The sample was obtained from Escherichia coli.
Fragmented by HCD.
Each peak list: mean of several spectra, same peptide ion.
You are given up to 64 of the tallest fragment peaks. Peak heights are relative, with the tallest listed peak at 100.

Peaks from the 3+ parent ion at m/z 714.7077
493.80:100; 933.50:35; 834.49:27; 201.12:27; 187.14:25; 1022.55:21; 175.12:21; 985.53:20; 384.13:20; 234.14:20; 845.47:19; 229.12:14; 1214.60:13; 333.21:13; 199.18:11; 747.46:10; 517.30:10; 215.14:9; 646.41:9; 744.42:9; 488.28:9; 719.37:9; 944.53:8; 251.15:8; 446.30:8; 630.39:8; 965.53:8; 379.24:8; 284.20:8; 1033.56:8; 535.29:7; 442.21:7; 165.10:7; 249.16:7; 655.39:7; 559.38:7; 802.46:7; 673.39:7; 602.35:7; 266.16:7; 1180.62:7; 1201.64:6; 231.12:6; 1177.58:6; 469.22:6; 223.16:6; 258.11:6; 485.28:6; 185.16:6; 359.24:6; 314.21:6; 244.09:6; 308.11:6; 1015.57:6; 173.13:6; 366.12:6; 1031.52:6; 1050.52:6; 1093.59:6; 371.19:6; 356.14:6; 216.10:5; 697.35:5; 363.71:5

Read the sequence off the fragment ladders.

A precursor at m/z 714.7077 with charge 3+ means a neutral mass of 2141.101 Da.

Beginning at water plus a proton (19.018), read the y ions from the C-terminus:
y2 234.14: +215.12 = maybe K + S; order not shown
y3 333.21: +99.07 = V
y4 446.30: +113.09 = L/I
y5 559.38: +113.08 = L/I
y6 646.41: +87.03 = S
y7 747.46: +101.05 = T
y8 834.49: +87.03 = S
y9 965.53: +131.04 = M
y10 1022.55: +57.02 = G
y11 1093.59: +71.04 = A
y12 1180.62: +87.03 = S
Last y ion to MH+: 961.49 = residues left unassigned

b fragments, read from the N-terminus, starting with one proton (1.007):
b2 266.16: +265.15 = maybe H + K; order not shown
b3 379.24: +113.08 = L/I
b5 655.39: +276.15 = maybe L/I + Y; order not shown
b6 802.46: +147.07 = F
b 1177.58: +375.12 = residues left unassigned

Between the cleavages of b 802.46 and y 1180.62, by the precursor mass: 160.04 = maybe C + G; order not shown

These singly charged ions give only part of the sequence: (265.15 Da)L(276.15 Da)F(160.04 Da)SAGMSTSLLV(215.12 Da). Any L could be I.

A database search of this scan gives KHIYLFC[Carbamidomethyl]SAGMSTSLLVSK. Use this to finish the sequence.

265.15 Da is KH, whose residues add up to 265.154.
276.15 Da is YL, whose residues add up to 276.147.
160.04 Da is C[Carbamidomethyl], whose residues add up to 160.031.
215.12 Da is SK, whose residues add up to 215.127.
Calculated mass 2141.101 Da; observed 2141.101 Da.

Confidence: near certain
Fragment matches:
234.14 → y2
333.21 → y3
446.30 → y4
559.38 → y5
646.41 → y6
747.46 → y7
834.49 → y8
965.53 → y9
1022.55 → y10
1093.59 → y11
1180.62 → y12
266.16 → b2
379.24 → b3
655.39 → b5
802.46 → b6
1177.58 → b10
215.14 → y4-NH3(2+)
1031.52 → b8-H2O
216.10 → int. SAG
314.21 → int. SLL